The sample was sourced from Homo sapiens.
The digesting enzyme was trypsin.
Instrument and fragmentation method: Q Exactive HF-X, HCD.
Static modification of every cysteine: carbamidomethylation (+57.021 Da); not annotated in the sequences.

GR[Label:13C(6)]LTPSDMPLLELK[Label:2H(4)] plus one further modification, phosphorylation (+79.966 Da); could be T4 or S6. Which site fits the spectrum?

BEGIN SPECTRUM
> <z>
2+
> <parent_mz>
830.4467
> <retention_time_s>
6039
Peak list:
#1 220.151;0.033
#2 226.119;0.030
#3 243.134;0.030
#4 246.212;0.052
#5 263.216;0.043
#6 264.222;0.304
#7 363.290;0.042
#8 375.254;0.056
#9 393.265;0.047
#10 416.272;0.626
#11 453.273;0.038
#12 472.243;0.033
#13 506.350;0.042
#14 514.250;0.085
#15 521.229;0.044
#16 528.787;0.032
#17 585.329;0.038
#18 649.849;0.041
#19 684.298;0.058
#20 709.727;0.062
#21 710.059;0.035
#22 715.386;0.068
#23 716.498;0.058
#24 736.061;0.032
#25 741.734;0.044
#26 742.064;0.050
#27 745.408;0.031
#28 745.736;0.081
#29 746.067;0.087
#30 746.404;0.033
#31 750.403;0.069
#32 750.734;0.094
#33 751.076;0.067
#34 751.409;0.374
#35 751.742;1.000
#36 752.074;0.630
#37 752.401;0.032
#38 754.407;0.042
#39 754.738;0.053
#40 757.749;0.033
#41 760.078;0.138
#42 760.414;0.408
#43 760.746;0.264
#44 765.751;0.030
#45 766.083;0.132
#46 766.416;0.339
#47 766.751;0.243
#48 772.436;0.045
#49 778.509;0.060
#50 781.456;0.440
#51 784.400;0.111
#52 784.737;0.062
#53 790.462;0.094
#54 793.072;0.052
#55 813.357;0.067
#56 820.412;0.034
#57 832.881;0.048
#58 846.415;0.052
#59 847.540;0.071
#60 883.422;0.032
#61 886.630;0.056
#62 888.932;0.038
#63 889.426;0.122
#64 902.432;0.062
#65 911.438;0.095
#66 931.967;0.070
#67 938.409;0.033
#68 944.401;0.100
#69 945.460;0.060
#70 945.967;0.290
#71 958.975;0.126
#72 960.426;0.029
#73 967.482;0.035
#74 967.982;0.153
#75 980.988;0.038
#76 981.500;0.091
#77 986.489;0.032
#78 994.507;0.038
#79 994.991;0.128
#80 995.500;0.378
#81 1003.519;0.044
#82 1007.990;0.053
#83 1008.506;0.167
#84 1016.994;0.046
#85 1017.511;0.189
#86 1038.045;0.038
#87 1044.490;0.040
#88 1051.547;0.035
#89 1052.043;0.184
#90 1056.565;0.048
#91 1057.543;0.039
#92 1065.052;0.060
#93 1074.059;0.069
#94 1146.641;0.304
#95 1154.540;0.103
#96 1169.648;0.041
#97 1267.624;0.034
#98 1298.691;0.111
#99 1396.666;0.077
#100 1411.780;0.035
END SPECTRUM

The modification lies on T4, hence GR[Label:13C(6)]LT[Phospho]PSDMPLLELK[Label:2H(4)]. For b4 at 514.250 and y10 at 1146.641, T4 gives a match and placement on S6 gives none.

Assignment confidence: 99%
Fragment assignments: 220.151: b2, 246.212: y2-H2O, 264.222: y2, 375.254: y3-H2O, 393.265: y3, 416.272: b4-H3PO4, 453.273: int PLLE, 472.243: b9-H3PO4++, 506.350: y4, 514.250: b4, 521.229: b9++, 528.787: b10-H3PO4++, 585.329: b11-H3PO4++, 649.849: b12-H3PO4++, 715.386: b7-H3PO4, 781.456: parent-H3PO4++, 813.357: b7, 944.401: b8, 1056.565: b10-H3PO4, 1146.641: y10, 1154.540: b10, 1169.648: b11-H3PO4, 1267.624: b11, 1298.691: b12-H3PO4, 1396.666: b12, 1411.780: b13-H3PO4